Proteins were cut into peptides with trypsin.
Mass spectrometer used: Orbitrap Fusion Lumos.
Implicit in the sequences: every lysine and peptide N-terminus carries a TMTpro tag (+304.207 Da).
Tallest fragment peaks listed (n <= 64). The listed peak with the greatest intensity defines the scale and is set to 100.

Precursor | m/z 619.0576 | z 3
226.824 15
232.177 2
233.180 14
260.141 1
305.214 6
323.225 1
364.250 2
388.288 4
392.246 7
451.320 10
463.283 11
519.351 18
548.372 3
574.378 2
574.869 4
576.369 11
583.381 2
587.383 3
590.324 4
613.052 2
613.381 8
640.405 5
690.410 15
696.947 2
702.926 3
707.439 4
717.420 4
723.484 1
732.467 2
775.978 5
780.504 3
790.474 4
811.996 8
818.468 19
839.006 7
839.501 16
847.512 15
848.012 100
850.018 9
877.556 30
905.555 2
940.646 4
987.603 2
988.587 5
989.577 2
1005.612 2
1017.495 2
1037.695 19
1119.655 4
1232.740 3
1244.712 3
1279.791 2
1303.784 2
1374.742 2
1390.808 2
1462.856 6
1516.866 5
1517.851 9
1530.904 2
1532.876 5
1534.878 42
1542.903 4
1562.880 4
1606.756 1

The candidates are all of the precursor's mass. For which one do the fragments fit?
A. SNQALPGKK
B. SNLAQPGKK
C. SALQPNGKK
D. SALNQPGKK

Best fit: D

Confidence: 0.99
Identified fragments: y1 at 451.320; y3 at 940.646; y4 at 1037.695; y4++ at 519.351; y5++ at 583.381; y6 at 1279.791; y6++ at 640.405; y7++ at 696.947; y8++ at 732.467; b1 at 392.246; b2 at 463.283; b3 at 576.369; b4 at 690.410; b5 at 818.468; b8++ at 702.926; y5-NH3++ at 574.869; a1 at 364.250; a3 at 548.372; a5 at 790.474; p-H2O+++ at 613.052; p-NH3+++ at 613.381; internal PGK at 587.383; intact tag at 305.214